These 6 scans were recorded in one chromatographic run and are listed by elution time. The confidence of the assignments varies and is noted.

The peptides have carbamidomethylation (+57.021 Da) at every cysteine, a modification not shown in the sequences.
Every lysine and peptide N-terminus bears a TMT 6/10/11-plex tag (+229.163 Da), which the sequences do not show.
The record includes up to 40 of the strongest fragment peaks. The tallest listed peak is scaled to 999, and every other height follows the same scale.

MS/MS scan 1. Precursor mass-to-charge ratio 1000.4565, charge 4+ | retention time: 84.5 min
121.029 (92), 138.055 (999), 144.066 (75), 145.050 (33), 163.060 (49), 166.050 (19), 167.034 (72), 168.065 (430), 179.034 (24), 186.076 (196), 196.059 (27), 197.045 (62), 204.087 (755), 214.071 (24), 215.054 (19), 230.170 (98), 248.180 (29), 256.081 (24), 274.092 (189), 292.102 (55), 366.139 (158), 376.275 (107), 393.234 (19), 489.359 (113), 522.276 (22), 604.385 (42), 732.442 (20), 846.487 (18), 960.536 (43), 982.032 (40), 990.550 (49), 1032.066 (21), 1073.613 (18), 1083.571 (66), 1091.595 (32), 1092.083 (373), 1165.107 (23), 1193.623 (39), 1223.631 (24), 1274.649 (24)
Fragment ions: 376.28 (y1), 489.36 (y2), 604.39 (y3), 732.44 (y4), 846.49 (y5), 960.54 (y6), 1073.61 (y7), 393.23 (b1), 522.28 (b2), 138.06 (HexNAc fragment), 144.07 (HexNAc fragment), 168.07 (HexNAc-2H2O), 186.08 (HexNAc-H2O), 204.09 (HexNAc), 274.09 (NeuAc-H2O), 292.10 (NeuAc), 366.14 (HexHexNAc), 990.55 (Y0^2), 1092.08 (Y1^2), 1165.11 (Y1+Fuc^2), 1193.62 (Y2^2), 1274.65 (Y3^2), 230.17 (intact tag)
Putative IDs:
* YEN[+2018.7084]LSAINNQDIK (90%)
Calculated mass: 3997.7813 Da
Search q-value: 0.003
Measured neutral mass: 3997.797 Da

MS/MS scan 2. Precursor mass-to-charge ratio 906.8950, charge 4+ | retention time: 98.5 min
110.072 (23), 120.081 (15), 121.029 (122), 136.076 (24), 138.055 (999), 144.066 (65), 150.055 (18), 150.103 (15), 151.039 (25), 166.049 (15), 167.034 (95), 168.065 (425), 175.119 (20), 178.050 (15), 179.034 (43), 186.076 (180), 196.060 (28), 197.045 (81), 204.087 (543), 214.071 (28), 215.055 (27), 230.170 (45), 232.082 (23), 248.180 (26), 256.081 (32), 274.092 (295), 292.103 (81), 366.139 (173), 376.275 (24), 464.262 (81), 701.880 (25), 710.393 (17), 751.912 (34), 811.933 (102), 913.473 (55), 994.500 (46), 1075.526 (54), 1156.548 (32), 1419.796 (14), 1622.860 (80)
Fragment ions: 175.12 (y1), 464.26 (y4), 138.06 (HexNAc fragment), 144.07 (HexNAc fragment), 168.07 (HexNAc-2H2O), 186.08 (HexNAc-H2O), 204.09 (HexNAc), 274.09 (NeuAc-H2O), 292.10 (NeuAc), 366.14 (HexHexNAc), 710.39 (Y0^2), 811.93 (Y1^2), 913.47 (Y2^2), 994.50 (Y3^2), 1075.53 (Y4^2), 1156.55 (Y5^2), 1419.80 (Y0), 1622.86 (Y1), 120.08 (imm F), 230.17 (intact tag)
Putative IDs:
* N[+2204.7724]LTSPVDAAFR (90%)
Calculated mass: 3623.5445 Da
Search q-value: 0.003
Measured neutral mass: 3623.551 Da

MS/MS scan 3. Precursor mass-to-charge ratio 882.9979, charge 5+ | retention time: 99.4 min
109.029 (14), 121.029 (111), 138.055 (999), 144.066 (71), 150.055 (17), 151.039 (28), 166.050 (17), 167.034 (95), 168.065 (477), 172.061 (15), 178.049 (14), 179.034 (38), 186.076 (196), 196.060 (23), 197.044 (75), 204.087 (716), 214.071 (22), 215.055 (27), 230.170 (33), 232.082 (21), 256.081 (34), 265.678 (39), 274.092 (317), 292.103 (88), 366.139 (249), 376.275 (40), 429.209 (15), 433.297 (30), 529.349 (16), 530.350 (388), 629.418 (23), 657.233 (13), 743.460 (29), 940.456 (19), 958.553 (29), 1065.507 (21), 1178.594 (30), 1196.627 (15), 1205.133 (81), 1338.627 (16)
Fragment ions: -
Putative IDs: unknown
Measured neutral mass: 4409.953 Da

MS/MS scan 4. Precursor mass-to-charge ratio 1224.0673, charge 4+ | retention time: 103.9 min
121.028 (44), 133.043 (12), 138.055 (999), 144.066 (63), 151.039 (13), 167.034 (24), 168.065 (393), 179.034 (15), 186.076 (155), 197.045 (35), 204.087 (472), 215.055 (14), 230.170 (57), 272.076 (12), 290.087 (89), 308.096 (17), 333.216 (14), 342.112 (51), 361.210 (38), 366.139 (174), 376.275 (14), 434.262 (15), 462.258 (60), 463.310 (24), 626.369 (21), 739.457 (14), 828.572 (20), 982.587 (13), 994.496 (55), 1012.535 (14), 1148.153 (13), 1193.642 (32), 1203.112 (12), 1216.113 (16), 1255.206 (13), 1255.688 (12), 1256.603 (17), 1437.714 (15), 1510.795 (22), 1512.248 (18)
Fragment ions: -
Putative IDs: not identified
Measured neutral mass: 4892.240 Da

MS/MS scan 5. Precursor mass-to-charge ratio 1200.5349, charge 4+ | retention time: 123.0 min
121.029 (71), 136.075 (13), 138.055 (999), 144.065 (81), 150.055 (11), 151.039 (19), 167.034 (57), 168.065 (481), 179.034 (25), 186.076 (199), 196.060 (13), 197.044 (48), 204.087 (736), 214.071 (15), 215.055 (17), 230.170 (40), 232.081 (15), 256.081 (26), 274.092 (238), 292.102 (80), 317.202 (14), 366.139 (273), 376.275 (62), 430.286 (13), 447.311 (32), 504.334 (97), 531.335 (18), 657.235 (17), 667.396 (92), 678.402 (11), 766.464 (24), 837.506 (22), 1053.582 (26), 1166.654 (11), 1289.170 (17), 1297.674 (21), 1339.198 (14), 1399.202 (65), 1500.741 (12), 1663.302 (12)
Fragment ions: 376.28 (y1), 447.31 (y2), 504.33 (y3), 667.40 (y4), 766.46 (y5), 837.51 (y6), 1053.58 (y8), 1166.65 (y9), 317.20 (b1), 430.29 (b2), 531.34 (b3), 678.40 (b4), 138.06 (HexNAc fragment), 144.07 (HexNAc fragment), 168.07 (HexNAc-2H2O), 186.08 (HexNAc-H2O), 204.09 (HexNAc), 274.09 (NeuAc-H2O), 292.10 (NeuAc), 366.14 (HexHexNAc), 657.24 (HexHexNAcNeuAc), 1297.67 (Y0^2), 1399.20 (Y1^2), 1500.74 (Y2^2), 136.08 (imm Y), 230.17 (intact tag)
Putative IDs:
* SLTFN[+2204.7724]ETYQDISEAVYGAK (90%)
Calculated mass: 4798.1042 Da
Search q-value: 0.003
Measured neutral mass: 4798.110 Da

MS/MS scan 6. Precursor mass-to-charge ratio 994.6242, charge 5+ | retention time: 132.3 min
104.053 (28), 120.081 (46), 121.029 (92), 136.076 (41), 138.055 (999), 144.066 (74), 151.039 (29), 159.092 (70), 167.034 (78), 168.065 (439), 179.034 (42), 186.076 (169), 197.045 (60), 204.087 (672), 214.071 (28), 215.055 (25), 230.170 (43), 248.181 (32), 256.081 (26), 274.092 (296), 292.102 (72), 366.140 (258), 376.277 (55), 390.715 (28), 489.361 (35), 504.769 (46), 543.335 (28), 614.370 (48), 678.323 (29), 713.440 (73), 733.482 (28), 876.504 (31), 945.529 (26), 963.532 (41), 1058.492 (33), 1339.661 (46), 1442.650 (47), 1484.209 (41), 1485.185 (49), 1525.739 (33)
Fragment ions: -
Putative IDs: no confident match
Measured neutral mass: 4968.085 Da

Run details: Sample origin: Canis lupus familiaris. Experimental condition: material: blood plasma. Proteins were cut into peptides with trypsin. The instrument was Q Exactive Plus.